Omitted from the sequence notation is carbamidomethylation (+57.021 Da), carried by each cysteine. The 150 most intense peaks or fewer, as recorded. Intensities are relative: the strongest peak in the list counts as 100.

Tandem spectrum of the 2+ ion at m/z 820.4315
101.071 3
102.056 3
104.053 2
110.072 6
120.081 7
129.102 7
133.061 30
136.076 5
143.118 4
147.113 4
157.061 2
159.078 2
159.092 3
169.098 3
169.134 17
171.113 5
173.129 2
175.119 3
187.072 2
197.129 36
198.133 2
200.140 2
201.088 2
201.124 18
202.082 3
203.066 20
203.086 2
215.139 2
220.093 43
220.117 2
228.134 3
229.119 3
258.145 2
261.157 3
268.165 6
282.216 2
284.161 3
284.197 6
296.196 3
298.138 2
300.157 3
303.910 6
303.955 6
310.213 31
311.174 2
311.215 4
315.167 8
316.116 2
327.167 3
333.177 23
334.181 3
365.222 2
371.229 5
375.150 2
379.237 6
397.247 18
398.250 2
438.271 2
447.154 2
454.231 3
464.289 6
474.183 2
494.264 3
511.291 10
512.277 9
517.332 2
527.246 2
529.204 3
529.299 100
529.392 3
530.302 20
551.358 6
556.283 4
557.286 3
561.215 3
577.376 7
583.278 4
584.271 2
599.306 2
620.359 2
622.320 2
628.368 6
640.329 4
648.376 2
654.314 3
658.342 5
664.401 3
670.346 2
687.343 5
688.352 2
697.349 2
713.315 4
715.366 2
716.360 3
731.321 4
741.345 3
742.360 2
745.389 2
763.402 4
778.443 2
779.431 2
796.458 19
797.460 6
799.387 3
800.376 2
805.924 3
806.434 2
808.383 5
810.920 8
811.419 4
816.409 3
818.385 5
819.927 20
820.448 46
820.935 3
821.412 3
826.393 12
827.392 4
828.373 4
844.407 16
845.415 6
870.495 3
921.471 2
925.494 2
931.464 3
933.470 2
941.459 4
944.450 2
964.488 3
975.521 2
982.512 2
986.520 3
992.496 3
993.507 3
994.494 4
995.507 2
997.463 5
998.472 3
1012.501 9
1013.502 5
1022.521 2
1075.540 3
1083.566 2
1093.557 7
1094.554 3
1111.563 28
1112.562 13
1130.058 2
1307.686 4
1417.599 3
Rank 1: GLLSSAEGEPAVPVLSN - near certain
Mods: none
Elemental formula: C71H118N18O26
Calculated monoisotopic mass: 1638.8465 Da
Bond coverage: 13 of 16
Protein's organism: Mus musculus
Stretches of unproven order: G1-L2, S5-A6, P13-V14
Peak labels: E immonium (102.056) | y1+ (133.061) | a2+ (143.118) | internal SA (159.078) | internal PA (169.098) | internal VP-CO (169.134) | b2+ (171.113) | internal LS-CO (173.129) | internal EG (187.072) | internal VP (197.129) | internal VP isotope (198.133) | internal AE (201.088) | internal LS (201.124) | y2-H2O+ (202.082) | y2-NH3+ (203.066) | y2+ (220.093) | internal PAV (268.165) | b3+ (284.197) | internal VPV (296.196) | internal EPA (298.138) | internal PVL (310.213) | internal PVL isotope (311.215) | y3-H2O+ (315.167) | internal EGE (316.116) | y3+ (333.177) | y3+ isotope (334.181) | internal PAVP (365.222) | b4+ (371.229) | internal SSAE (375.150) | internal PVLS (397.247) | internal PVLS isotope (398.250) | internal PAVPV (464.289) | b6-H2O+ (511.291) | y5-NH3+ (512.277) | b6+ (529.299) | b6+ isotope (530.302) | internal PAVPVL (577.376) | y6+ (628.368) | b7-H2O+ (640.329) | b7+ (658.342) | b8-H2O+ (697.349) | b8+ (715.366) | y8-H2O+ (778.443) | y8-NH3+ (779.431) | y8+ (796.458) | y8+ isotope (797.460) | a9+ (816.409) | b9-H2O+ (826.393) | b9-H2O+ isotope (827.392) | b9+ (844.407) | b9+ isotope (845.415) | y9+ (925.494) | b10+ (941.459) | b11-H2O+ (994.494) | b11+ (1012.501) | b11+ isotope (1013.502) | a12+ (1083.566) | b12-H2O+ (1093.557) | b12-H2O+ isotope (1094.554) | b12+ (1111.563) | b12+ isotope (1112.562) | b14+ (1307.686)

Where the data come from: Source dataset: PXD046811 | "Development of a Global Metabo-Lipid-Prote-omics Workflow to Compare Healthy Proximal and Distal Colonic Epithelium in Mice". Organism: Mus musculus. The sample: genotype: wild type; health: healthy. Enzymatic digestion was performed using trypsin. Acquisition details: instrument Q Exactive HF-X, fragmentation HCD.